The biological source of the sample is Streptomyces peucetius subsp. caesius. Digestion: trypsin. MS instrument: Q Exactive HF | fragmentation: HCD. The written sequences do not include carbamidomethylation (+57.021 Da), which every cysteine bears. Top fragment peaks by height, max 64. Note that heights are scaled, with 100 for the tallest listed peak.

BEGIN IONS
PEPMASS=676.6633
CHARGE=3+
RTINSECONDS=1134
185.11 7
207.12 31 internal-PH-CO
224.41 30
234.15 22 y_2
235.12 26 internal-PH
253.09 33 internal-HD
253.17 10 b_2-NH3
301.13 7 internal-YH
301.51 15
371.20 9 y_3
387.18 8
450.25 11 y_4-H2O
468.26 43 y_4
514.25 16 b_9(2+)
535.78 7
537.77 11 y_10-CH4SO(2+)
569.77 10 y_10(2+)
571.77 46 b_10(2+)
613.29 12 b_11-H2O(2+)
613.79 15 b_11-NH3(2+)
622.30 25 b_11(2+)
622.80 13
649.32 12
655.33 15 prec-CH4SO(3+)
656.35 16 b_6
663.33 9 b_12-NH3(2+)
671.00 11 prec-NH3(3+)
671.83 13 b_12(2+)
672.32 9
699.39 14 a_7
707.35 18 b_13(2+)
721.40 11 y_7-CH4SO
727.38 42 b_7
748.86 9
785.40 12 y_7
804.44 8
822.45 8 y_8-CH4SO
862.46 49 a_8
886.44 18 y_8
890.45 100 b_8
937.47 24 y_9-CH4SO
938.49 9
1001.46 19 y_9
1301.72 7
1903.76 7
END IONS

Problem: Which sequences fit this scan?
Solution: LRNANSAYHDTVAM[Oxidation]PHSK
Certainty: confident

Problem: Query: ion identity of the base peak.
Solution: m/z 890.45 = b_8; the first 8 residues (LRNANSAY), charge 1+.

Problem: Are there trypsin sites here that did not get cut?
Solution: 1, C-terminal to R2.